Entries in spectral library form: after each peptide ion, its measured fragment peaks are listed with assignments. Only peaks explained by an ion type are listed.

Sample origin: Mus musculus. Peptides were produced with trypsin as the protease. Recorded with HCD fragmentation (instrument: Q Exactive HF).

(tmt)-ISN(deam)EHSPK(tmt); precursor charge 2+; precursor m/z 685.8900
203.067	2	internal SN(deam)
230.170	100	whole tag
315.259	17	a1
343.253	14	b1
376.275	21	y1
430.286	4	b2
473.328	69	y2
545.314	34	b3
560.361	17	y3
674.356	16	b4
697.419	9	y4
783.418	11	a5
811.415	11	b5
826.463	4	y5
870.450	4	a6
880.438	3	b6-H2O
898.446	9	b6
Estimated probability: 0.99

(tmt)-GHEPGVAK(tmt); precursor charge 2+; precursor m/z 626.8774
155.082	4	internal PG
230.170	69	whole tag
239.114	6	internal HE-CO
249.098	7	internal HE-H2O
254.150	6	internal PGV
259.197	8	a1
267.109	9	internal HE
287.191	31	b1
325.187	6	internal PGVA
376.275	28	y1
396.255	36	a2
424.250	52	b2
447.313	29	y2
525.299	33	a3
546.381	7	y3
553.294	62	b3
603.403	12	y4
700.456	100	y5
707.369	8	b5
778.442	12	a6
806.436	8	b6
811.488	7	y6-H2O
829.499	7	y6
877.474	5	b7
Estimated probability: 0.99

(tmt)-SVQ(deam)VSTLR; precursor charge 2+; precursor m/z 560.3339
158.093	18	y1-NH3
175.119	70	y1
230.171	100	whole tag
271.176	11	y2-NH3
288.203	14	y2
317.202	23	b1
416.271	12	b2
476.283	5	y4
545.313	38	b3
575.351	13	y5
644.380	13	b4
713.402	10	b5-H2O
731.413	12	b5
832.462	6	b6
Estimated probability: 0.99

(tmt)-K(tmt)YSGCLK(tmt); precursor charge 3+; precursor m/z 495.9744
230.170	100	whole tag
294.218	9	b1^2+
375.749	5	b2^2+
376.275	18	y1
419.265	14	b3^2+
587.427	7	b1
649.391	13	y4
736.423	17	y5
750.492	4	b2
837.524	6	b3
899.486	20	y6
Estimated probability: 0.90

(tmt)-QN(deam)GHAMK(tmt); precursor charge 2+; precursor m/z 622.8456
230.170	100	whole tag
310.115	8	internal N(deam)GH
330.233	12	a1
358.229	19	b1
376.275	28	y1
381.152	7	internal N(deam)GHA
473.255	39	b2
507.316	28	y2
530.278	19	b3
578.353	28	y3
639.341	22	a4
667.336	29	b4
710.378	4	a5
715.413	8	y4
738.373	15	b5
772.435	23	y5
887.463	4	y6
Estimated probability: 0.99